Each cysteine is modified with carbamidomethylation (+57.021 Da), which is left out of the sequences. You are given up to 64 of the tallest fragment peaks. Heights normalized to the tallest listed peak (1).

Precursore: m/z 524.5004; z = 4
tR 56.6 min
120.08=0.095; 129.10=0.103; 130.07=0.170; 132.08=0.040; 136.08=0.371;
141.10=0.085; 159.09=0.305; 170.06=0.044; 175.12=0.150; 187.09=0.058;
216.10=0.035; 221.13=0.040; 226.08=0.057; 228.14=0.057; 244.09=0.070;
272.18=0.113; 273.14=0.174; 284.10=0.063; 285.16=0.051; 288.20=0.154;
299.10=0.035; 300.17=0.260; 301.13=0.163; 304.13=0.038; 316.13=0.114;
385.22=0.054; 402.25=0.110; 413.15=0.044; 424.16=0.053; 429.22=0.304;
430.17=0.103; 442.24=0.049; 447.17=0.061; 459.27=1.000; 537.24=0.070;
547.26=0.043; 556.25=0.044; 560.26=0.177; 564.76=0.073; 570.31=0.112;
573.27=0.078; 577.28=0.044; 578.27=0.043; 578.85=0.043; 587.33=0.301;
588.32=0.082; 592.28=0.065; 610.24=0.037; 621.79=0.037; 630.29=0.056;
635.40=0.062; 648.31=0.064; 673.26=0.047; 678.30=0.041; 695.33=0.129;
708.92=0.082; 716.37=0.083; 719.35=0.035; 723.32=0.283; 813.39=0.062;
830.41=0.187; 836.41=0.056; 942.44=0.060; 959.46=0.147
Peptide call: LWEMYINWENEQGNLR, confident, 99%
Calculated mass: 2093.9629 Da; Error: +4.6 ppm; Protein: Pre-mRNA-processing factor 39 (PRPF39, Q86UA1); Position in protein: 208-223; Species: Homo sapiens
Marked peaks:
y4	459.27
imm(Y)	136.08
imm(W)	159.09
b3	429.22
y5	587.33
b5	723.32
b2	300.17
y7	830.41
b4	560.26
internal NW-CO	273.14
internal NW	301.13
y2	288.20
y1	175.12
y8	959.46
a5	695.33
internal WE	316.13
a2	272.18
y5-NH3	570.31
y3	402.25
internal NWE	430.17
y6	716.37
y9^2	573.27
y9-NH3^2	564.76
internal EMYI	537.24
internal EN	244.09
y7-NH3	813.39
internal WEM	447.17
y8-NH3	942.44
internal EN-H2O	226.08
internal IN	228.14
y10^2	630.29
b6	836.41
y3-NH3	385.22
internal EMY	424.16
y4-NH3	442.24
y10-NH3^2	621.79
internal WEMY	610.24

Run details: The sample originates from Homo sapiens. The peptides result from digestion with trypsin. Peptides were fragmented with HCD.